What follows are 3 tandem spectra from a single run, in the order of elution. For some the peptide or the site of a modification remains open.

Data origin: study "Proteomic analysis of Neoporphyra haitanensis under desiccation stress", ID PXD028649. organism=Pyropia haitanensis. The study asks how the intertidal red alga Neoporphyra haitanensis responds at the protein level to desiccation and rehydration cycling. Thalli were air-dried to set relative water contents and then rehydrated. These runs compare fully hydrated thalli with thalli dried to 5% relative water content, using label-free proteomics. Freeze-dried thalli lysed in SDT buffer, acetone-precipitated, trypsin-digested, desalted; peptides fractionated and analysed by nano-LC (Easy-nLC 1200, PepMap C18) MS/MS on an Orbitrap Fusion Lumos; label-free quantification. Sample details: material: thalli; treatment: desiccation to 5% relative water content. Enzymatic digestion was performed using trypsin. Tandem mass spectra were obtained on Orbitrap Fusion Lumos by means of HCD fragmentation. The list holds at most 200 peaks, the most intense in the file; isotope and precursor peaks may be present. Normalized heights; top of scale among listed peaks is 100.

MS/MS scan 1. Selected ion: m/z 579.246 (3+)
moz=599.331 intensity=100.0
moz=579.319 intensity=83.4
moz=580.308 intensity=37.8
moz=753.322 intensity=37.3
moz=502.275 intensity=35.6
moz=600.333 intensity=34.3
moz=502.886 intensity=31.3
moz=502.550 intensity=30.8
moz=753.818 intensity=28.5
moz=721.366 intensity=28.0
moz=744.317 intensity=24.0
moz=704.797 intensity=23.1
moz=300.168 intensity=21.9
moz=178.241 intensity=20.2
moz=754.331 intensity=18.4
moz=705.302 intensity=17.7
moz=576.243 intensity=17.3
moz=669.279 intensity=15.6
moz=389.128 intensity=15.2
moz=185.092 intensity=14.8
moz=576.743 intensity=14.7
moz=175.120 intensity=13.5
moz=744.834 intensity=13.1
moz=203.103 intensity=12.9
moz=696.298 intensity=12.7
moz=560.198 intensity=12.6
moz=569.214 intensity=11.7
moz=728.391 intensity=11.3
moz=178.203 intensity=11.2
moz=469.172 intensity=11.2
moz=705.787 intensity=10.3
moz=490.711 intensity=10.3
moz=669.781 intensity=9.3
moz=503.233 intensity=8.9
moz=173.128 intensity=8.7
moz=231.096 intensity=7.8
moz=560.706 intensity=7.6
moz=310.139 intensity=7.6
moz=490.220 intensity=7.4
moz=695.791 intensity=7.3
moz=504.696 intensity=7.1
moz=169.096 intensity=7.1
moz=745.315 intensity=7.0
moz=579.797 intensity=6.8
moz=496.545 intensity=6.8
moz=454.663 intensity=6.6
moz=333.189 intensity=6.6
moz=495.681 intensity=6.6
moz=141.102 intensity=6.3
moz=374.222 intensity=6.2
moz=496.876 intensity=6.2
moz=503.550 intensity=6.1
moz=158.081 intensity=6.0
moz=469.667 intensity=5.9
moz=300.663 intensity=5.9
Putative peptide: ETPAADGDAAAEPGAAQR and a calcium ion in place of two protons (+37.947 Da), position not fixed by the fragments
Probability correct: 40%
Also possible: something else (60%)
Neutral mass: 1734.716 Da
Peak labels: y1 = 175.12, y5 = 502.28, y6 = 599.33, y6++ = 300.17, y10++ = 490.22, y12++ = 576.24, y14++ = 669.28, y15++ = 704.80, y16++ = 753.32, y16+++ = 502.55, b2 = 231.10, y15-H2O++ = 695.79, y16-H2O++ = 744.32, b3-H2O = 310.14, a2 = 203.10, y16+++ 13C = 502.89, y12++ 13C = 576.74, y6 13C = 600.33, y14++ 13C = 669.78, y15++ 13C = 705.30, y16++ 13C = 753.82

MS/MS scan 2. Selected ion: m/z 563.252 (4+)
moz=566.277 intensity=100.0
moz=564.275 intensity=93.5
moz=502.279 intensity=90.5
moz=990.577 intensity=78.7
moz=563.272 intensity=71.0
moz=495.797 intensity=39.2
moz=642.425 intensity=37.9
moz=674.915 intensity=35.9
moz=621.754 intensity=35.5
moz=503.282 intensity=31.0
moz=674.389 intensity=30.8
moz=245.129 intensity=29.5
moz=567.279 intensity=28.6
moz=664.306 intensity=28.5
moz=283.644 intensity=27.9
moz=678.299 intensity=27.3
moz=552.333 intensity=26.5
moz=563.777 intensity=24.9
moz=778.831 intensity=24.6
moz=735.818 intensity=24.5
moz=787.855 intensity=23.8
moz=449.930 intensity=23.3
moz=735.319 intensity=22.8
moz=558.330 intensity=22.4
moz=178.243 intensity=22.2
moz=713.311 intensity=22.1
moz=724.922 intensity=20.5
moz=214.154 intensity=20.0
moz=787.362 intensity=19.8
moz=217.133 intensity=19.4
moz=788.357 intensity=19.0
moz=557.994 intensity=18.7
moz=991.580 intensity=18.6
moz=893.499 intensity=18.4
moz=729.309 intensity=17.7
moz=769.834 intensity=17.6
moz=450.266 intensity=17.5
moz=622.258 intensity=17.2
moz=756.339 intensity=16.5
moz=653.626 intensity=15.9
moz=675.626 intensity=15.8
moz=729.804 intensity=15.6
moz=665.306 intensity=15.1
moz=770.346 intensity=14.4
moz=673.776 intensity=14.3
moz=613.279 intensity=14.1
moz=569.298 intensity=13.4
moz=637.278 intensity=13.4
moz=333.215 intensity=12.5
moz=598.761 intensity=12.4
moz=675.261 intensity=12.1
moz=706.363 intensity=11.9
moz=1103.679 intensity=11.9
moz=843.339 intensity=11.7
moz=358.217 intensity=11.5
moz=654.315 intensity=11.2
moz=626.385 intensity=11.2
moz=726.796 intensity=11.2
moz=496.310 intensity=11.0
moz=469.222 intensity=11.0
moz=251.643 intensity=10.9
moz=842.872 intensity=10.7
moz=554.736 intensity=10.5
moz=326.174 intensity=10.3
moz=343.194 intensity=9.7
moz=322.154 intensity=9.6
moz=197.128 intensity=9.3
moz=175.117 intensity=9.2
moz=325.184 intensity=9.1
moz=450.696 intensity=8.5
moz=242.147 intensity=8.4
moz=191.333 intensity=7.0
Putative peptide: GGLDFLKDDENINSQPFM[Oxidation]R + a calcium ion in place of two protons (+37.947 Da) (site open)
Probability correct: 40%
Also possible: something else (60%)
Neutral mass: 2248.979 Da
Peak labels: y1 = 175.12, y2 = 322.15, y3 = 469.22, y4 = 566.28, y4++ = 283.64, b11++ = 621.75, b12++ = 678.30, b13++ = 735.32, b14++ = 778.83, b15++ = 842.87, y4-CH4SO = 502.28, y4-CH4SO++ = 251.64, b13-NH3++ = 726.80, b14-H2O++ = 769.83, y4-CH4SO 13C = 503.28, y4 13C = 567.28, b11++ 13C = 622.26, b13++ 13C = 735.82

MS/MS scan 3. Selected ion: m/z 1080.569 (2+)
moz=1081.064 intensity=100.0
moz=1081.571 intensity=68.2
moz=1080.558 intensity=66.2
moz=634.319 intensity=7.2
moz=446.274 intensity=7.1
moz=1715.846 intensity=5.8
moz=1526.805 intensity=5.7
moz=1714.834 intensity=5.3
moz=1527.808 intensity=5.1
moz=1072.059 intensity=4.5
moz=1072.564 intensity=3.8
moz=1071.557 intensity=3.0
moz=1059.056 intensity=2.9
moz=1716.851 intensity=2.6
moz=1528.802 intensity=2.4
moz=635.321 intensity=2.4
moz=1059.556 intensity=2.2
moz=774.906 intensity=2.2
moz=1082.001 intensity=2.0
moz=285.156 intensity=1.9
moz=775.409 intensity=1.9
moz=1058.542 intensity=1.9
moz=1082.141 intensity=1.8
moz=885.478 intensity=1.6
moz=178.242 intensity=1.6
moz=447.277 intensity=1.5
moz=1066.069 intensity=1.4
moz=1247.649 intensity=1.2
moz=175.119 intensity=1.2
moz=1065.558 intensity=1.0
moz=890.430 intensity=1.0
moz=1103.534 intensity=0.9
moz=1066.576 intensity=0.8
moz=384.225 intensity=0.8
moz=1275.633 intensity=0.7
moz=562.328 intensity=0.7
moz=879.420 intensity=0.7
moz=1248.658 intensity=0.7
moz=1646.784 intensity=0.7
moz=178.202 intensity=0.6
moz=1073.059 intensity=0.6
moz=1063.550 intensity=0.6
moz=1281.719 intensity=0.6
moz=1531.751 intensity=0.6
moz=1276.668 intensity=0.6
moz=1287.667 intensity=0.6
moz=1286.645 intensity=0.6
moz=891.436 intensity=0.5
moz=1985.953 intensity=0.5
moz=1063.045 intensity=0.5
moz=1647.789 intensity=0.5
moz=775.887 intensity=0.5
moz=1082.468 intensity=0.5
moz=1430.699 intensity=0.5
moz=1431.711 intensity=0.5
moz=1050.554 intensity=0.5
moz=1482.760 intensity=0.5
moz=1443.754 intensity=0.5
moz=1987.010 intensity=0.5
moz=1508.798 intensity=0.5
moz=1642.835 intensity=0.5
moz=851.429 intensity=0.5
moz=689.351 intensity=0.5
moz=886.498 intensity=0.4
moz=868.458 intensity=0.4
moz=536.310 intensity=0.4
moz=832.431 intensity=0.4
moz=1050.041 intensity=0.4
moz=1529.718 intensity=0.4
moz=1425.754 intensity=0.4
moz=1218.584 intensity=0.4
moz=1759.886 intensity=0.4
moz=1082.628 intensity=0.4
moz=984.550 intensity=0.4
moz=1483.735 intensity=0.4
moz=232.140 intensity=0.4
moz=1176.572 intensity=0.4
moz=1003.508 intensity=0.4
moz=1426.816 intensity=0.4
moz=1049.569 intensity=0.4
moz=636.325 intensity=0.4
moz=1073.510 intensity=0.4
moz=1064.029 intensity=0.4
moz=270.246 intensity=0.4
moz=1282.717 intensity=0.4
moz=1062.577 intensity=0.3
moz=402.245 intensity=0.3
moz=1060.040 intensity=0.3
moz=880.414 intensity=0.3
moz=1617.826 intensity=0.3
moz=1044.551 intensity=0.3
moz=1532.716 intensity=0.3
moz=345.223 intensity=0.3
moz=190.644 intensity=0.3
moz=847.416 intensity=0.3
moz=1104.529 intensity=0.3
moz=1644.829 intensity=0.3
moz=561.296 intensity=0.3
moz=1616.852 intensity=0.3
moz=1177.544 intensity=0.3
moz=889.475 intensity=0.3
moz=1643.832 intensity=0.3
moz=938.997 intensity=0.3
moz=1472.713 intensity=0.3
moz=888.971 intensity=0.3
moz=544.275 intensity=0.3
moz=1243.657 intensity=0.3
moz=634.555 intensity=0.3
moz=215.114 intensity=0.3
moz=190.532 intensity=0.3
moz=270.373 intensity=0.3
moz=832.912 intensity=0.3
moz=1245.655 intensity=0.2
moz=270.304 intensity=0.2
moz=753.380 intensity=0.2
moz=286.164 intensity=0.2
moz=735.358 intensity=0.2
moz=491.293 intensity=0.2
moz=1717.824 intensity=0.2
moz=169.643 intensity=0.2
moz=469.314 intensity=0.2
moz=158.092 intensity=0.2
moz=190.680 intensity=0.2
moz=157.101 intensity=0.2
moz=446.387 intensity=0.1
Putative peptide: GVQVLDTGSPISVPVGADTLGR with a sodium ion in place of a proton (+21.982 Da) (unlocalised)
Probability correct: 90%
Neutral mass: 2159.123 Da
Peak labels: y1 = 175.12, y2 = 232.14, y3 = 345.22, y4 = 446.27, y5 = 561.30, y7 = 689.35, y9 = 885.48, y10 = 984.55, y13 = 1281.72, y15 = 1425.75, y16 = 1526.81, y17++ = 832.43, y18++ = 888.97, b3 = 285.16, b4 = 384.23, b6 = 634.32, b7 = 735.36, b9 = 879.42, b12 = 1176.57, b13 = 1275.63, b18 = 1714.83, y1-NH3 = 158.09, y2-NH3 = 215.11, y5-NH3 = 544.28, y9-NH3 = 868.46, y16-H2O = 1508.80, y17-NH3 = 1646.78, y18-NH3 = 1759.89, y20-NH3 = 1987.01, precursor-H2O++ = 1071.56, precursor-NH3++ = 1072.06, y4 13C = 447.28, b6 13C = 635.32, b6 13C2 = 636.33, y18++ 13C = 889.48, precursor-NH3++ 13C = 1072.56, precursor-NH3++ 13C2 = 1073.06, y13 13C = 1282.72, y16 13C = 1527.81, y16 13C2 = 1528.80, y17-NH3 13C = 1647.79, b18 13C = 1715.85, b18 13C2 = 1716.85